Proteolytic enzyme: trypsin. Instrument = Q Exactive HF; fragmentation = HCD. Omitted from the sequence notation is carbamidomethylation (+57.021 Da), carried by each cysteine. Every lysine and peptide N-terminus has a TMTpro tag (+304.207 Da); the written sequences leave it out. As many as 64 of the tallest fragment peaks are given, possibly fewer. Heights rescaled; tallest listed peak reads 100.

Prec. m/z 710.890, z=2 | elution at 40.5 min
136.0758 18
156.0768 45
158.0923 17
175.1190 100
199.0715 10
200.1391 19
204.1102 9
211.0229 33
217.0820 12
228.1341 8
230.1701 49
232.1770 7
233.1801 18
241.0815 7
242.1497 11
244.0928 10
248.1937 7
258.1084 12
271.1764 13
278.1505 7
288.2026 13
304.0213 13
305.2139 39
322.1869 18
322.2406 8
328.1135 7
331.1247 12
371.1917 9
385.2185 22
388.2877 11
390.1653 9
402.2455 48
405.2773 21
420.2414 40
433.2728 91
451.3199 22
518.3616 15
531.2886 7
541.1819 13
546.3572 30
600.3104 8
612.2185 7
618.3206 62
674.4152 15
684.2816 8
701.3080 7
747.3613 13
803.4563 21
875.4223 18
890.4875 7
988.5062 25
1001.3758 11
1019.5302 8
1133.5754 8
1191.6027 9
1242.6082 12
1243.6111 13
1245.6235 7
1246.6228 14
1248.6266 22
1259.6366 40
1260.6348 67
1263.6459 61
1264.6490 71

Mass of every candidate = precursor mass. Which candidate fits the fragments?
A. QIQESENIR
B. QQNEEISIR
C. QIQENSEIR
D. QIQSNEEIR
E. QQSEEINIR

A.

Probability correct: 99%
Fragment assignments:
y1-NH3 158.0923
y1 175.1190
internal ES-H2O 199.0715
internal NI-CO 200.1391
internal ES 217.0820
internal NI 228.1341
internal IQ 242.1497
internal EN 244.0928
internal QE 258.1084
y2-NH3 271.1764
y2 288.2026
tag ion 305.2139
internal SEN 331.1247
internal IQE 371.1917
y3-NH3 385.2185
y3 402.2455
a1 405.2773
b1 433.2728
a2 518.3616
y4 531.2886
b2 546.3572
y5-H2O 600.3104
y5 618.3206
b3 674.4152
y6 747.3613
b4 803.4563
y7 875.4223
b5 890.4875
y8 988.5062
b6 1019.5302
b7 1133.5754